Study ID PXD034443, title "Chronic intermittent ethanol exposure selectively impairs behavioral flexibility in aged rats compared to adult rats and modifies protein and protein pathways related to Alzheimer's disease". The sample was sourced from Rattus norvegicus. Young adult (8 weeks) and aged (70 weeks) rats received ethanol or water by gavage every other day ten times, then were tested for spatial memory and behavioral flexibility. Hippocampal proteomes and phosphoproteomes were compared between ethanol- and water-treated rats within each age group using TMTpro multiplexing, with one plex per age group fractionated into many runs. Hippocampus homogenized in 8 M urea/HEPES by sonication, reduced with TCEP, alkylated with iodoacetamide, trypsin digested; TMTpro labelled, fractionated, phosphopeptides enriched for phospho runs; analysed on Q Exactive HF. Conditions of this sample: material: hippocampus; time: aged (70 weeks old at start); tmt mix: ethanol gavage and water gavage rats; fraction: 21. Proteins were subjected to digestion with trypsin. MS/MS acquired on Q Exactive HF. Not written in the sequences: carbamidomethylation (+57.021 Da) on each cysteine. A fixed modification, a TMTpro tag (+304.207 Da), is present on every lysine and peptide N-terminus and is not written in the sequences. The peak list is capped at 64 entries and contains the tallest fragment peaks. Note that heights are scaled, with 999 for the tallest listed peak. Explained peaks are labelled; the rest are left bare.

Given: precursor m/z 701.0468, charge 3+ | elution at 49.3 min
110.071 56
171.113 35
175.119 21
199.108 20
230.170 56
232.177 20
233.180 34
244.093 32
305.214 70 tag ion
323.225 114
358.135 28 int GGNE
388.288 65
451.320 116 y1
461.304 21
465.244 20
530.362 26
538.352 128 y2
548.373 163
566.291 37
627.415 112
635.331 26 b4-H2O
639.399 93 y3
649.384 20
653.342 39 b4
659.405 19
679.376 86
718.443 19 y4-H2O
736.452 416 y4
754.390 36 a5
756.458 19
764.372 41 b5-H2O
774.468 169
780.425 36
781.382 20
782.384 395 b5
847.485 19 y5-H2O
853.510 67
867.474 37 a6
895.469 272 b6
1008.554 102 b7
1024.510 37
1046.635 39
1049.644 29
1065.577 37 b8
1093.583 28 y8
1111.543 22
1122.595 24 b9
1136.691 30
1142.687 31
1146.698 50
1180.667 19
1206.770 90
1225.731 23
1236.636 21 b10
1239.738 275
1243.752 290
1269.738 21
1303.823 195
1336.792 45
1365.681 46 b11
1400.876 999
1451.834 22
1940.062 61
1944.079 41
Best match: SSSSEILGGNEPTSK
Estimated probability: 99%
Lower-ranked matches: none
Elemental formula: C76[13C]14H151N19[15N]4O33; Theoretical neutral mass: 2100.1196 Da; Mass error: -0.5 ppm; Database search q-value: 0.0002; Measured neutral mass: 2100.119 Da